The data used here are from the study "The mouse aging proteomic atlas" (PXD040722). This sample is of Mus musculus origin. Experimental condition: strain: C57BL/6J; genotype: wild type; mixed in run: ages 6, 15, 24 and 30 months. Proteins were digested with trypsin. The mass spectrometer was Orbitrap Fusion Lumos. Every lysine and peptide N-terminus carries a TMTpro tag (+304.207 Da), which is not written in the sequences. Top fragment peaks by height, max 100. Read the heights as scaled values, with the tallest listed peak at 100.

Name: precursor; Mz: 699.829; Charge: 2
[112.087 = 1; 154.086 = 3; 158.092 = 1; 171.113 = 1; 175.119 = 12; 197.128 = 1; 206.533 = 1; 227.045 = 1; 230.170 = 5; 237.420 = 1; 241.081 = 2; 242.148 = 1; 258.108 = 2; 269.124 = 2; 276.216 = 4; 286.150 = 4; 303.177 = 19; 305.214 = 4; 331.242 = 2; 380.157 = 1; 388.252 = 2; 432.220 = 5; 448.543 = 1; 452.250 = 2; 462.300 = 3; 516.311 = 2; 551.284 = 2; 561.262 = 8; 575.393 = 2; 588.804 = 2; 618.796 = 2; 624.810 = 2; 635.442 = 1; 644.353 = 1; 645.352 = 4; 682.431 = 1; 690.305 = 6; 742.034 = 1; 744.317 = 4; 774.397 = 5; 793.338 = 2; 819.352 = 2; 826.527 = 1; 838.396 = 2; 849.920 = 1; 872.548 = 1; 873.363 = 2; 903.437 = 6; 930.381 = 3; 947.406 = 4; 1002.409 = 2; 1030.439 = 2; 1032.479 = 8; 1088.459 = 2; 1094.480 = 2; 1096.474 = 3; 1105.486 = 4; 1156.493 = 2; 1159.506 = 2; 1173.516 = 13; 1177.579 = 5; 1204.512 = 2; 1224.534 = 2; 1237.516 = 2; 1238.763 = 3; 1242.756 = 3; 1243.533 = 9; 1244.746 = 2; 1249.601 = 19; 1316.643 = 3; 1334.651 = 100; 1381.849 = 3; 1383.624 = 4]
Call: M(+15.99)QEEEEQR
Match probability: 99%
PTMs: oxidation on M1
Theoretical neutral mass: 1397.6417 Da
Bond coverage: 7 of 7
Interpreted peaks:
  303.177 y_2+
  175.119 y_1+
  561.262 y_4+
  1032.479 b_6-CH4SO+
  690.305 y_5+
  903.437 b_5-CH4SO+
  432.220 y_3+
  774.397 b_4-CH4SO+
  305.214 intact tag
  947.406 y_7+
  286.150 y_2-NH3+
  645.352 b_3-CH4SO+
  1096.474 b_6+
  930.381 y_7-NH3+
  452.250 b_1+
  516.311 b_2-CH4SO+
  838.396 b_4+
  819.352 y_6+
  1224.534 b_7+
  158.092 y_1-NH3+
  112.087 imm. R-NH3